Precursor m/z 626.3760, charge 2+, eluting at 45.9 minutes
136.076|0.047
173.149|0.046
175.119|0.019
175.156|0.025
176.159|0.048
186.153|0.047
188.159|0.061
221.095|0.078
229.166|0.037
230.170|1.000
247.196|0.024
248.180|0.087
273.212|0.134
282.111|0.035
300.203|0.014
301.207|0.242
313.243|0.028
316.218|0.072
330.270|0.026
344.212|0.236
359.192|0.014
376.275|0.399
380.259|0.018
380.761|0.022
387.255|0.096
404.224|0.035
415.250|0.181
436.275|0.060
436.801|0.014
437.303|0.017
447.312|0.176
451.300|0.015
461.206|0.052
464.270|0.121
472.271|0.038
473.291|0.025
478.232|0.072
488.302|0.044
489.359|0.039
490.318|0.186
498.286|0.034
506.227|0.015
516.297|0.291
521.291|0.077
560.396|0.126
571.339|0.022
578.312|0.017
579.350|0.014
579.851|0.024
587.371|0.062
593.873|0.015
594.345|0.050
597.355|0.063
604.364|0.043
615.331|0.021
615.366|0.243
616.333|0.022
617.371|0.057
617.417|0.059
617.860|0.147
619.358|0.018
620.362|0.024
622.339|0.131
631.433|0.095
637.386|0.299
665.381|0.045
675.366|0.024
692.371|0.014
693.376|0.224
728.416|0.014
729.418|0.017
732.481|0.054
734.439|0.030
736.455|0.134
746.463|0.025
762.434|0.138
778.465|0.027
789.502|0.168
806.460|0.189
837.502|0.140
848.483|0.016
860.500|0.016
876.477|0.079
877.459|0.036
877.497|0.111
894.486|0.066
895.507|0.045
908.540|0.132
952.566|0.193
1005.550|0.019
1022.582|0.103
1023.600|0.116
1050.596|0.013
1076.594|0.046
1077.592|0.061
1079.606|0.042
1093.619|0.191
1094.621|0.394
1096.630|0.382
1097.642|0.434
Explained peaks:
intact tag	230.170
y1	376.275
y3	637.386
b3	516.297
b4	615.366
b1	344.212
y2	490.318
b2	415.250
p-NH3^2	617.860
y5	837.502
b5	762.434
y4	736.455
y6	908.540
a2	387.255
b6	876.477
a1	316.218
b4-H2O	597.355
a4	587.371
p-H2O^2	617.371
a3	488.302
b3-H2O	498.286
a5	734.439
y2-NH3	473.291
y3-NH3	620.362
a6	848.483
Best match: (tmt)-NATVFNK(tmt)
Probability correct: 0.99
Modifications: a TMT 6/10/11-plex tag on the N-terminus and a TMT 6/10/11-plex tag on K7; Theoretical neutral mass: 1250.7389 Da; Error: -1.1 ppm; Matched intensity: 43%; Order taken from the database: none

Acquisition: Sampled organism(s): Drosophila melanogaster. Experimental condition: run type: fraction series; strain: w1118; material: thorax (skeletal muscle), male; mixed conditions: age 1 week and 8 weeks; fraction: 1. Proteolysis: trypsin. Peptides were fragmented with HCD and the spectra were recorded on Orbitrap Fusion.